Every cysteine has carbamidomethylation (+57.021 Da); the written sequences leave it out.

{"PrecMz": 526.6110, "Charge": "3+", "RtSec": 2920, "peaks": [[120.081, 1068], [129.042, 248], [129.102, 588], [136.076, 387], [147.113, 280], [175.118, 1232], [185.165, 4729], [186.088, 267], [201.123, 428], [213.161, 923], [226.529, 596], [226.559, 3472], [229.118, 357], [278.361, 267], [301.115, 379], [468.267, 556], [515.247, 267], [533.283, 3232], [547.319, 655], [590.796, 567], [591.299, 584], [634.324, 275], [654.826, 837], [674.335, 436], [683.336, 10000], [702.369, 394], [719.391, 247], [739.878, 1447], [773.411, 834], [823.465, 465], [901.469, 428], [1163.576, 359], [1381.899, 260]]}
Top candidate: VIGGADFQASFGPRR (confidence 99%)
Modified residues: none; Monoisotopic mass: 1576.8110 Da; Matched intensity: 75%; Bond coverage: 7 of 14
Assigned peaks:
  120.08 imm. F
  175.12 y1
  185.17 a2
  186.09 int GGA
  213.16 b2
  301.12 int GGAD
  468.27 y4-NH3
  533.28 y9(2+)
  590.80 y10(2+)
  591.30 y10(2+)+i
  654.83 y12(2+)
  674.34 y13-H2O(2+)
  683.34 y13(2+)
  719.39 y6
  739.88 y14(2+)
  773.41 y7-NH3
  901.47 y8-NH3

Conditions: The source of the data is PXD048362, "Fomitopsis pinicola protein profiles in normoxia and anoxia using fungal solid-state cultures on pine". The analysed material came from Fomitopsis pinicola. Cleaved with trypsin. For these measurements the instrument was Orbitrap Exploris 480.